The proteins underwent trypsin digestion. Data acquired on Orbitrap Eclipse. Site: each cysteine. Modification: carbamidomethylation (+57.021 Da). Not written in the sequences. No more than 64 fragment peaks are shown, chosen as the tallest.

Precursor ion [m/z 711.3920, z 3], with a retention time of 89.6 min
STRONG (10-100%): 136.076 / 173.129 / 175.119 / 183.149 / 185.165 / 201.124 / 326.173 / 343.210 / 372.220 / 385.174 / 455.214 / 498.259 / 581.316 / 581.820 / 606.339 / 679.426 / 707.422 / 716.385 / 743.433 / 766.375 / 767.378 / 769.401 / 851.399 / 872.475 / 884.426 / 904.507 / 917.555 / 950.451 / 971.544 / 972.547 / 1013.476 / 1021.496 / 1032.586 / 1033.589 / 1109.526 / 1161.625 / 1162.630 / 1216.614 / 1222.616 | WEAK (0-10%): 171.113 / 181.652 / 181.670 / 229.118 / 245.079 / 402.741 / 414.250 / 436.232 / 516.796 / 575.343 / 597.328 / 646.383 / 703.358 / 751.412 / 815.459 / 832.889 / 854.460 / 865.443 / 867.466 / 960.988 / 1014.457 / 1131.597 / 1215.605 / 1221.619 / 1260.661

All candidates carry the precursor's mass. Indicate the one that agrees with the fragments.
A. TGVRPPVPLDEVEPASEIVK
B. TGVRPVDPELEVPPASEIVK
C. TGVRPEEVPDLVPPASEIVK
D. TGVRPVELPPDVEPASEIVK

A = TGVRPPVPLDEVEPASEIVK.

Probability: 99%
Peak assignments: {"707.422": "b7", "743.433": "y7", "326.173": "internal PLD", "872.475": "y8", "372.220": "y7^2+", "1161.625": "b11", "455.214": "internal PLDE", "679.426": "a7", "581.820": "b11^2+ isotope", "1033.589": "b10 isotope", "581.316": "b11^2+", "1032.586": "b10", "972.547": "y9 isotope", "971.544": "y9", "498.259": "internal PASEI", "1216.614": "y11 isotope", "385.174": "internal EPAS", "917.555": "b9", "1215.605": "y11", "854.460": "y8-18", "516.796": "b10^2+", "646.383": "y6", "414.250": "b4", "402.741": "b8^2+", "575.343": "y5", "597.328": "internal PASEIV"}